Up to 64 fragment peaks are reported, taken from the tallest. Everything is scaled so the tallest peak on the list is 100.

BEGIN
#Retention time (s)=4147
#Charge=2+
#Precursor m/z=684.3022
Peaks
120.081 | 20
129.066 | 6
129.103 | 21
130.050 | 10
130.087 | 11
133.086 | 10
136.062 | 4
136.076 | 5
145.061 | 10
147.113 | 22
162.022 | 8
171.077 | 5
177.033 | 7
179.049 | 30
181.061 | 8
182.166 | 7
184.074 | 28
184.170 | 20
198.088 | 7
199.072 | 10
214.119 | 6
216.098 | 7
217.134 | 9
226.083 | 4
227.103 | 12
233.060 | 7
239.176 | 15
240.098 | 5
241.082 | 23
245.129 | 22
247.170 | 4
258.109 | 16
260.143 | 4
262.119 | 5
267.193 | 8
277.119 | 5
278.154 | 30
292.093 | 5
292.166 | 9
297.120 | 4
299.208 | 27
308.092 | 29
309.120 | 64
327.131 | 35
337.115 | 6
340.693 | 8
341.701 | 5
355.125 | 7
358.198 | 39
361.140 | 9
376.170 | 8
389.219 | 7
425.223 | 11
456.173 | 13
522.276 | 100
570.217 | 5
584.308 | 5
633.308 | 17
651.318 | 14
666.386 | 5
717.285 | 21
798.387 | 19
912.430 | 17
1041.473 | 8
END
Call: [Gln->pyro-Glu]-QSQENFEPFMK (prob. 0.99)
Modifications: cyclisation to pyroglutamate on the N-terminus
Formula: C61H86N14O20S
Precursor error: +2.6 ppm
Matched intensity: 59%
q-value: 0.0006
Neutral mass: 1366.590 Da
Stretches of unproven order: Q1-S2
Assignments: 120.081 [immonium F], 129.103 [y1-H2O], 130.087 [y1-NH3], 147.113 [y1], 171.077 [a2], 181.061 [b2-H2O], 198.088 [SQ-H2O internal], 199.072 [b2], 216.098 [SQ internal], 217.134 [PF-CO internal], 227.103 [EP internal], 240.098 [QE-H2O internal], 245.129 [PF internal], 258.109 [QE internal], 260.143 [y2-H2O], 262.119 [NF internal], 277.119 [FE internal], 278.154 [y2], 309.120 [b3-H2O], 327.131 [b3], 376.170 [PFM internal], 425.223 [y3], 456.173 [b4], 522.276 [y4], 570.217 [b5], 633.308 [y5-H2O], 651.318 [y5], 717.285 [b6], 798.387 [y6], 912.430 [y7], 1041.473 [y8]

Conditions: The biological material was derived from Mus musculus. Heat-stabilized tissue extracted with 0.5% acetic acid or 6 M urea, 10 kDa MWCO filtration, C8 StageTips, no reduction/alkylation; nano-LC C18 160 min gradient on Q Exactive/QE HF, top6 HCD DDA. These are peptides measured without any protease digest. Fragmentation by HCD.